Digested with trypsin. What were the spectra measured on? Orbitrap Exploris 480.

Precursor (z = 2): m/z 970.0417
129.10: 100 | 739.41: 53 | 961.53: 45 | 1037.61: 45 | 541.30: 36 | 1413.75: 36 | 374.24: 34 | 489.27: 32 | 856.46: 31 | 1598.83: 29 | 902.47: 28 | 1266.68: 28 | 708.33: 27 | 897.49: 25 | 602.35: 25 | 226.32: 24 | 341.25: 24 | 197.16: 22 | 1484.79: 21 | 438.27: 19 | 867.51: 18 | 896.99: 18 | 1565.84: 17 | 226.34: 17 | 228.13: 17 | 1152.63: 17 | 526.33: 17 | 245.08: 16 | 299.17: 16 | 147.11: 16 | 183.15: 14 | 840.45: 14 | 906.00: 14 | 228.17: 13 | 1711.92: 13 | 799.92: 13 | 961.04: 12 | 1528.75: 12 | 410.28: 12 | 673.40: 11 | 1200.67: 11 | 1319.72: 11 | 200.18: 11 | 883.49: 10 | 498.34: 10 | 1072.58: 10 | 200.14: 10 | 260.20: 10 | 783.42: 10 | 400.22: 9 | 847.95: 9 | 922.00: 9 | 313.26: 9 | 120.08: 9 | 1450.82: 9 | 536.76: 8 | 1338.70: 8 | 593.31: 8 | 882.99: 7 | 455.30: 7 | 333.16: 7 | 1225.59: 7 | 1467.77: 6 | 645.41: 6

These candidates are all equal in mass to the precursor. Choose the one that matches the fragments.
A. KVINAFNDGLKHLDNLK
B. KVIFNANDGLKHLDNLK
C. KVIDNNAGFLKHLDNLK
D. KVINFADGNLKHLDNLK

A, sequence KVINAFNDGLKHLDNLK.

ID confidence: 99%
Labelled peaks:
m/z 129.10: y1-18
m/z 739.41: y6
m/z 961.53: precursor-17^2
m/z 1037.61: y9
m/z 1413.75: y12
m/z 374.24: y3
m/z 489.27: y4
m/z 856.46: y15^2
m/z 1598.83: y14
m/z 902.47: b8
m/z 1266.68: y11
m/z 897.49: b16^2+i
m/z 602.35: y5
m/z 341.25: b3
m/z 1484.79: y13
m/z 438.27: b4-17
m/z 867.51: y7
m/z 896.99: b16^2
m/z 1565.84: b14
m/z 228.13: int. IN
m/z 1152.63: y10
m/z 526.33: b5
m/z 299.17: int. INA
m/z 147.11: y1
m/z 840.45: b15^2
m/z 906.00: y16^2
m/z 228.17: b2
m/z 1711.92: y15
m/z 799.92: y14^2
m/z 961.04: precursor-18^2
m/z 673.40: b6
m/z 1200.67: b11
m/z 1319.72: b12-18
m/z 200.18: a2
m/z 498.34: a5
m/z 1072.58: b10
m/z 200.14: int. IN-28
m/z 260.20: y2
m/z 847.95: y15-17^2
m/z 313.26: a3
m/z 120.08: Imm-F
m/z 1450.82: b13
m/z 455.30: b4
m/z 333.16: int. NAF
m/z 1467.77: y13-17
m/z 645.41: a6